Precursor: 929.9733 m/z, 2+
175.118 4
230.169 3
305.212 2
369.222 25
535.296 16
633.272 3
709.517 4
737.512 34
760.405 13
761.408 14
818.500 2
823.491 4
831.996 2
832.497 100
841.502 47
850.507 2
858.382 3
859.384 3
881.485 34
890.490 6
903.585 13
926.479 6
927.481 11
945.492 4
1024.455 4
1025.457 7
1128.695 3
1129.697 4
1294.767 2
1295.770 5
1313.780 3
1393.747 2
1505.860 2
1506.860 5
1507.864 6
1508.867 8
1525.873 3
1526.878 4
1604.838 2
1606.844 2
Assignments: y1 at 175.118, y3 at 369.222, y5 at 633.272, y7 at 858.382, b1 at 737.512, y5-H3PO4 at 535.296, y7-H3PO4 at 760.405, y9-H3PO4 at 1024.455, b3-H3PO4 at 903.585, b5-H3PO4 at 1128.695, a1 at 709.517, cleaved tag at 305.212, y7 M+1 at 859.384
Assignment: [TMTpro]-K[TMTpro]PS[Phospho]PQPS[Phospho]PPR
Conf.: secure
Chemical formula: C64[13C]14H131N17[15N]4O26P2
Precursor error: -4.3 ppm
Stretches of unproven order: P2-S3, P4-Q5, P6-S7

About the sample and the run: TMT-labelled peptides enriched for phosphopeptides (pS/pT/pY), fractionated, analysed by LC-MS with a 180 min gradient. The sample: fraction: 6. The proteins had been digested by trypsin. Ions fragmented via HCD.